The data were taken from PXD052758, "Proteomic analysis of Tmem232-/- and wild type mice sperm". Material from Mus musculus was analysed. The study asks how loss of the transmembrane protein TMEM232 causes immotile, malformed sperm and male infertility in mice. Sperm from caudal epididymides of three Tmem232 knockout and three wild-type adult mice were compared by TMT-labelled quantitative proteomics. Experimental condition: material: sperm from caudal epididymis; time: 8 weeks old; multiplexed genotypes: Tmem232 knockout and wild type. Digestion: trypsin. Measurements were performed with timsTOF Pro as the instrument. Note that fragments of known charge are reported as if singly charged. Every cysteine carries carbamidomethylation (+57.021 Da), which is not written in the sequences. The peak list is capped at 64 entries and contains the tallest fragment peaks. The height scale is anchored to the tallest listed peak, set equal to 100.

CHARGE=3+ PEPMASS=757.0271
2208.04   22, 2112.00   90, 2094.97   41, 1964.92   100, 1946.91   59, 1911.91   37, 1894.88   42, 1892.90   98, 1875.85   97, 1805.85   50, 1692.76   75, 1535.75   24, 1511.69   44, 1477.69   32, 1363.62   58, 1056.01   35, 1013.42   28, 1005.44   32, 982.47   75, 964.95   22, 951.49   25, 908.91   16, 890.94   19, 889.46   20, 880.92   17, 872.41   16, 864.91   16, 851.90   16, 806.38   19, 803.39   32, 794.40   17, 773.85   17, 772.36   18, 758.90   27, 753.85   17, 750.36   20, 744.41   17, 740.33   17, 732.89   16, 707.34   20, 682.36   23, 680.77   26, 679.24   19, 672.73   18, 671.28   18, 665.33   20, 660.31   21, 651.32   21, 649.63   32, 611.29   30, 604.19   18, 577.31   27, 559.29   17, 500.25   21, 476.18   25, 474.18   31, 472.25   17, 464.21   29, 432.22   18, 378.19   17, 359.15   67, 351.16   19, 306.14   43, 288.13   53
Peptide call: GTFASLSELHCDKLHVDPEN (0.99)
Mods: only the fixed ones
Elemental formula: C97H149N27O34S
Precursor mass error: +5.0 ppm
Share of listed intensity explained: 42%
Backbone bonds with an ion: 10 of 19
Neutral mass: 2268.059 Da
Residues the ladder does not order: G1-T2, E8-L9, H10-D12, K13-V16, P18-N20
Annotated peaks: 288.13 -> b3-H2O+; 306.14 -> b3+; 359.15 -> y3+; 464.21 -> b5+; 474.18 -> y4+; 559.29 -> b6-H2O+; 803.39 -> y13++; 806.38 -> y7-NH3+; 951.49 -> y8+; 982.47 -> y17++; 1056.01 -> y18++; 1363.62 -> y11+; 1692.76 -> y14+; 1805.85 -> y15+; 1875.85 -> y16-NH3+; 1892.90 -> y16+; 1946.91 -> y17-NH3+